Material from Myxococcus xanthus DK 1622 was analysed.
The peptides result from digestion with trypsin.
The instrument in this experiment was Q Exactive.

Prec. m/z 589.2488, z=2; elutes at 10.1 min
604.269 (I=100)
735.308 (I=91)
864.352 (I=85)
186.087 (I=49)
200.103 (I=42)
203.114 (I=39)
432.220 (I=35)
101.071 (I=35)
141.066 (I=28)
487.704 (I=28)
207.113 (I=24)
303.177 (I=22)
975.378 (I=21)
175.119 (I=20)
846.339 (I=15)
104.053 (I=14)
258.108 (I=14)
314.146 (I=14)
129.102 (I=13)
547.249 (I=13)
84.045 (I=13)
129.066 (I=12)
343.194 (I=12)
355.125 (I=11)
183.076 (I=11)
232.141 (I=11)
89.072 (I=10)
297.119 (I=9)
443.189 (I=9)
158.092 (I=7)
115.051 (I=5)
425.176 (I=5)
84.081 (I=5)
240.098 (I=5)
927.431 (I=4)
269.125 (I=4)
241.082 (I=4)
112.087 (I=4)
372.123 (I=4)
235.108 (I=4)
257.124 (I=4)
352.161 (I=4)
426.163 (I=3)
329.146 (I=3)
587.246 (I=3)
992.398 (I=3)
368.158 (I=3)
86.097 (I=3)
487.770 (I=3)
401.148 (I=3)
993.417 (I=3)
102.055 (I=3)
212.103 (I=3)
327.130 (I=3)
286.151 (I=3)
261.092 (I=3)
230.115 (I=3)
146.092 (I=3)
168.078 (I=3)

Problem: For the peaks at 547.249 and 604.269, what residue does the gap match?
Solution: It works out to 57.020, which fits glycine (G) (residue mass 57.021).

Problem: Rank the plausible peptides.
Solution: GGAQEMGDEAGR - 0.99

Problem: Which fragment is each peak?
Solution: 175.119 = y1, 232.141 = y2, 303.177 = y3, 432.220 = y4, 547.249 = y5, 604.269 = y6, 735.308 = y7, 368.158 = y7++, 864.352 = y8, 115.051 = b2, 186.087 = b3, 314.146 = b4, 443.189 = b5, 286.151 = y3-NH3, 587.246 = y6-NH3, 846.339 = y8-H2O, 975.378 = y9-NH3, 487.704 = y9-H2O++, 168.078 = b3-H2O, 297.119 = b4-NH3, 425.176 = b5-H2O, 426.163 = b5-NH3, 158.092 = a3, 129.066 = internal GA, 200.103 = internal AQ, 230.115 = internal QE-CO, 240.098 = internal QE-H2O, 257.124 = internal GAQ, 258.108 = internal QE, 261.092 = internal EM, 329.146 = internal AQE, 84.045 = imm. E-H2O, 101.071 = imm. Q, 102.055 = imm. E, 104.053 = imm. M, 112.087 = imm. R-NH3

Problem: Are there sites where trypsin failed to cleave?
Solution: Missed sites: 0.

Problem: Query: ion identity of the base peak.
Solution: At m/z 604.269: y6, corresponding to the last 6 residues (GDEAGR), charge 1+.